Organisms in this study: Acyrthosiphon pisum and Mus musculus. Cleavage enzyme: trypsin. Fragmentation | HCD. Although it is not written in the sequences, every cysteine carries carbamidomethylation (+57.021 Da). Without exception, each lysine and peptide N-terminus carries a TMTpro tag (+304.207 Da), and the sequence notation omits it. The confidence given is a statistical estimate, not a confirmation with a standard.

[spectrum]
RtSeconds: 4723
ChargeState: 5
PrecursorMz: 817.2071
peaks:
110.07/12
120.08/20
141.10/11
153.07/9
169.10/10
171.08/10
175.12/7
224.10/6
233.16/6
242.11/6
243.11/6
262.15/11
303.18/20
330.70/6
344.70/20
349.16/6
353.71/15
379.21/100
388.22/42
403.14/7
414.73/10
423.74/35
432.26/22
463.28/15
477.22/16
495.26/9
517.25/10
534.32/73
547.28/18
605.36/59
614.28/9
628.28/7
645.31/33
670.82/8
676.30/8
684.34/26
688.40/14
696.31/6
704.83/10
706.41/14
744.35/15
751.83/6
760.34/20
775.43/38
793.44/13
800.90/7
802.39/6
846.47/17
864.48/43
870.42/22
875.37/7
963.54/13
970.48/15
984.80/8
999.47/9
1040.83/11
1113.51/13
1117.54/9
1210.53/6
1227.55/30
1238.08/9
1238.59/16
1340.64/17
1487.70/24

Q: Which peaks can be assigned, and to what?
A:
175.12 y1
262.15 y2
432.26 y4
547.28 y5
684.34 y6
870.42 y7
999.47 y8
1113.51 y9
1227.55 y10
614.28 y10++
1340.64 y11
670.82 y11++
1487.70 y12
744.35 y12++
800.90 y13++
1238.08 y20++
463.28 b2
534.32 b3
605.36 b4
706.41 b5
793.44 b6
864.48 b7
963.54 b8
1210.53 y10-NH3
688.40 b5-H2O
775.43 b6-H2O
846.47 b7-H2O
141.10 PA-CO internal
169.10 PA internal
243.11 NQ internal
349.16 PNH internal
403.14 CNQ internal
477.22 PNHQ internal
517.25 PAPNH internal
645.31 PAPNHQ internal
110.07 immonium H
120.08 immonium F
1238.59 y20++ 13C

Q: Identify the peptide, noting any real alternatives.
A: SAAATSAVPAPNHQPEVFCNQIFINNEWHDAVSR
P(correct): 99%
Could also be: none found

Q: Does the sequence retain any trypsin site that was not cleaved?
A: Missed sites: 0.